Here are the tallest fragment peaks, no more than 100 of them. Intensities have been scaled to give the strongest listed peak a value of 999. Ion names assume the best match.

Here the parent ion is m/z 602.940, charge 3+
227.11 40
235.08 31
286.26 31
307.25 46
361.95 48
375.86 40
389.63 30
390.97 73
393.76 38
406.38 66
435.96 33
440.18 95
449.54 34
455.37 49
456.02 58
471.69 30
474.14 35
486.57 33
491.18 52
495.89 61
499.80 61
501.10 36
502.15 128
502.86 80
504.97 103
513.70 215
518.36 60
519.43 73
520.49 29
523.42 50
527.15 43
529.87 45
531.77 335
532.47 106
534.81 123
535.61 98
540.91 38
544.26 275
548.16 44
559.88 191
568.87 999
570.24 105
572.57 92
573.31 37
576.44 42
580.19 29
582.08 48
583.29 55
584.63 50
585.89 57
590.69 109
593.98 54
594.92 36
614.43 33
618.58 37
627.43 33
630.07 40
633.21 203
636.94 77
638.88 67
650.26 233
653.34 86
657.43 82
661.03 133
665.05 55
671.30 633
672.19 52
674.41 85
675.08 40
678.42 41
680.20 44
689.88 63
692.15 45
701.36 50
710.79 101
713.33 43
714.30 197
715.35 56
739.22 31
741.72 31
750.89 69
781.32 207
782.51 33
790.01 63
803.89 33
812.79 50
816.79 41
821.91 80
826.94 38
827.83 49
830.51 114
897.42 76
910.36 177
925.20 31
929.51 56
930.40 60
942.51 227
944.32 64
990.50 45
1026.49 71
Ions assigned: 307.25 = y2, 650.26 = y5, 781.32 = y6, 910.36 = y7, 568.87 = y9^2, 671.30 = b6, 897.42 = b8, 1026.49 = b9, 513.70 = b9^2, 633.21 = y5-NH3, 653.34 = b6-H2O, 440.18 = b8-H2O^2, 504.97 = b9-H2O^2, 570.24 = b10-H2O^2, 821.91 = b14-H2O^2, 544.26 = a5, 672.19 = b6 isotope, 782.51 = y6 isotope
Top hit: LGHYTVPEEMDEVC[Carbamidomethyl]K
Match confidence: 99%
Formula: C77H119N19O27S2 | Calculated monoisotopic mass: 1805.7964 Da | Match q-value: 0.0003 | Source protein: Phospholipase/carboxylesterase/thioesterase domain-containing protein (OsI_00606, B8ADI4) | Taxon: Oryza sativa | Precursor neutral mass: 1805.798 Da | Order not shown by the fragments: L1-V6, P7-E8, D11-V13, C14-K15

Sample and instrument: Sample source (organism): Oryza sativa. Shotgun proteogenomics of undifferentiated cultured rice cells to build a proteome database that maps peptides to the rice genome and finds novel gene features. Tryptic digests were analysed unfractionated or after strong cation exchange or isoelectric focusing fractionation. Recorded for this sample: material: undifferentiated cultured cells; extract: tryptic digest. Proteins were cut into peptides with trypsin. The mass spectrometer used for acquisition was LTQ Orbitrap. Fragment masses are of low resolution, good to about 0.5 m/z.